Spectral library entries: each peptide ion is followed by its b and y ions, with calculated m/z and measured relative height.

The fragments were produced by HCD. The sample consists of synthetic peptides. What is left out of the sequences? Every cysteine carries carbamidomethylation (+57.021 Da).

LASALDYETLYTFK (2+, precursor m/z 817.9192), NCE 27
147.113	6	y1
185.128	39	b2
272.160	33	b3
294.181	12	y2
343.198	29	b4
395.229	25	y3
456.282	10	b5
532.769	2	y8²⁺
558.292	27	y4
571.309	8	b6
646.824	4	y10²⁺
671.376	10	y5
682.343	1	y11²⁺
725.859	3	y12²⁺
734.372	3	b7
761.377	1	y13²⁺
772.424	23	y6
863.415	1	b8
901.467	34	y7
964.462	2	b9
1064.530	48	y8
1077.546	2	b10
1179.557	100	y9
1292.641	49	y10
1363.678	17	y11
1450.710	34	y12
1521.747	6	y13

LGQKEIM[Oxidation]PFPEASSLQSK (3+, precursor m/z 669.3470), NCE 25
147.113	1	y1
171.113	2	b2
234.145	1	y2
299.171	2	b3
335.200	1	b6²⁺
362.203	1	y3
408.718	21	b7²⁺
457.244	11	b8²⁺
473.746	27	y9²⁺
475.287	1	y4
530.778	17	b9²⁺
556.309	2	b5
562.320	1	y5
595.806	7	y11²⁺
643.826	2	b11²⁺
649.352	5	y6
669.324	66	y12²⁺
679.345	1	b12²⁺
720.389	7	y7
790.387	1	y14²⁺
816.428	38	b7
849.431	4	y8
854.435	1	y15²⁺
913.481	1	b8
918.464	4	y16²⁺
930.464	1	b17²⁺
946.484	100	y9
1060.550	7	b9
1093.552	1	y10
1190.605	4	y11

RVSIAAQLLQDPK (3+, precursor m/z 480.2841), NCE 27
147.113	4	y1
244.166	76	y2
264.169	9	b5²⁺
299.687	24	b6²⁺
300.671	1	y5²⁺
343.209	5	b3
357.213	2	y6²⁺
359.193	10	y3
363.716	9	b7²⁺
420.259	7	b8²⁺
421.243	4	y7²⁺
456.293	35	b4
456.761	1	y8²⁺
487.251	27	y4
527.330	100	b5
598.367	57	b6
600.335	80	y5
713.419	71	y6
726.426	80	b7
839.510	23	b8
841.478	15	y7
912.515	4	y8
952.594	3	b9

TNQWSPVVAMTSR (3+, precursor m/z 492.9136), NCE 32
175.119	33	y1
216.098	11	b2
262.151	7	y2
283.142	5	y5²⁺
344.156	21	b3
363.199	17	y3
430.737	5	y8²⁺
494.239	47	y4
530.236	13	b4
565.276	100	y5
617.268	42	b5
664.345	67	y6
714.321	18	b6
763.413	6	y7
813.389	25	b7
860.466	8	y8
912.457	5	b8

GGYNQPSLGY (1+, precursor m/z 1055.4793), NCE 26
182.081	1	y1
239.103	1	y2
278.114	3	b3
352.187	4	y3
392.156	5	b4
439.219	1	y4
520.215	15	b5
536.271	100	y5
617.268	4	b6
664.330	6	y6
704.300	4	b7
778.373	2	y7
817.384	22	b8
874.405	7	b9
941.436	1	y8
998.458	1	y9

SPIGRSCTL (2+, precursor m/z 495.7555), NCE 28
132.102	8	y1
185.092	31	b2
233.150	10	y2
298.176	7	b3
355.198	1	b4
379.684	5	b7²⁺
393.180	1	y3
403.713	8	y7²⁺
430.208	11	b8²⁺
452.239	85	y8²⁺
480.212	1	y4
511.299	4	b5
598.331	3	b6
636.313	4	y5
693.335	100	y6
758.361	14	b7
806.419	78	y7
859.409	11	b8
903.472	6	y8

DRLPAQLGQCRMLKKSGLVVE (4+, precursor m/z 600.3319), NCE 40
148.060	100	y1
241.640	6	b4²⁺
247.129	36	y2
272.135	22	b2
277.158	7	b5²⁺
341.188	8	b6²⁺
385.219	74	b3
482.272	3	b4
552.328	3	y10²⁺
553.309	58	b5
599.331	6	b15³⁺
647.349	9	b17³⁺
648.336	9	b11²⁺
681.368	51	b6
685.043	29	b18³⁺
709.731	3	y19³⁺
713.856	7	b12²⁺
718.066	23	b19³⁺
770.398	12	b13²⁺
794.452	5	b7
802.934	3	y14²⁺
834.445	23	b14²⁺
851.473	4	b8
898.493	13	b15²⁺

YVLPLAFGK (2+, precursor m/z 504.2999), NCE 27
147.113	1	y1
204.134	2	y2
263.139	100	b2
268.166	1	y5²⁺
316.692	20	y6²⁺
351.203	7	y3
373.234	20	y7²⁺
376.223	7	b3
422.240	6	y4
422.768	1	y8²⁺
473.276	1	b4
535.324	3	y5
586.360	1	b5
632.377	57	y6
745.461	46	y7
804.465	1	b7
844.529	4	y8

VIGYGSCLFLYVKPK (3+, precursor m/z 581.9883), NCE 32
147.113	29	y1
213.160	72	b2
244.166	87	y2
270.181	15	b3
317.700	4	y5²⁺
372.261	57	y3
374.242	4	y6²⁺
471.329	27	y4
584.333	9	y9²⁺
627.849	15	y10²⁺
634.392	49	y5
656.360	35	y11²⁺
737.329	6	b7
737.892	15	y12²⁺
747.476	39	y6
766.403	100	y13²⁺
822.945	18	y14²⁺
850.413	8	b8
894.545	42	y7
1007.629	14	y8
1167.659	10	y9
1311.713	12	y11

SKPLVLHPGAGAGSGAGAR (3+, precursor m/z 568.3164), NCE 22
216.134	22	b2
303.178	1	y3
388.245	1	b7²⁺
431.236	1	y5
464.733	9	y12²⁺
500.801	1	b10²⁺
533.263	2	y13²⁺
564.830	1	b12²⁺
575.290	1	y7
589.805	2	y14²⁺
593.341	1	b13²⁺
636.857	1	b14²⁺
639.339	2	y15²⁺
646.327	1	y8
695.881	2	y16²⁺
703.348	1	y9
744.408	100	y17²⁺
774.385	1	y10
775.482	3	b7
831.407	1	y11
928.460	4	y12
1065.518	1	y13

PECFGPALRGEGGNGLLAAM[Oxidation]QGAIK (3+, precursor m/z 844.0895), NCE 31
147.113	23	y1
227.103	100	b2
260.197	18	y2
331.234	10	y3
367.697	3	y7²⁺
387.133	93	b3
388.255	24	y4
514.753	4	b9²⁺
516.314	19	y5
534.202	15	b4
591.223	8	b5
607.785	3	b11²⁺
663.349	13	y6
721.828	8	b14²⁺
734.387	31	y7
750.338	28	b15²⁺
805.424	51	y8
806.880	23	b16²⁺
829.936	9	y17²⁺
863.422	13	b17²⁺
886.478	5	y18²⁺
898.941	10	b18²⁺
918.508	38	y9
934.460	6	b19²⁺
970.523	32	y20²⁺
999.033	50	y21²⁺
1072.568	27	y22²⁺
1088.613	6	y11
1152.583	41	y23²⁺
1217.104	16	y24²⁺
1316.699	5	y14

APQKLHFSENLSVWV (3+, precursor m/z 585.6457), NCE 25
118.086	22	y1
169.097	4	b2
304.166	43	y2
576.793	8	b10²⁺
633.336	15	b11²⁺
676.852	43	b12²⁺
717.393	78	y6
726.386	100	b13²⁺
819.425	25	b14²⁺

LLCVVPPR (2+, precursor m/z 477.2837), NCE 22
175.119	2	y1
227.175	28	b2
272.172	2	y2
364.200	100	y6²⁺
369.224	72	y3
387.206	34	b3
420.742	15	y7²⁺
468.293	52	y4
486.274	17	b4
567.361	44	y5
585.343	15	b5
682.396	1	b6
727.392	72	y6
840.476	6	y7

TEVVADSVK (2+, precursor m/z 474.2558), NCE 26
147.113	3	y1
231.098	74	b2
246.181	1	y2
309.676	2	y6²⁺
330.166	16	b3
333.213	6	y3
359.211	2	y7²⁺
429.234	1	b4
448.240	5	y4
500.271	1	b5
519.277	27	y5
618.346	52	y6
717.414	100	y7
846.457	6	y8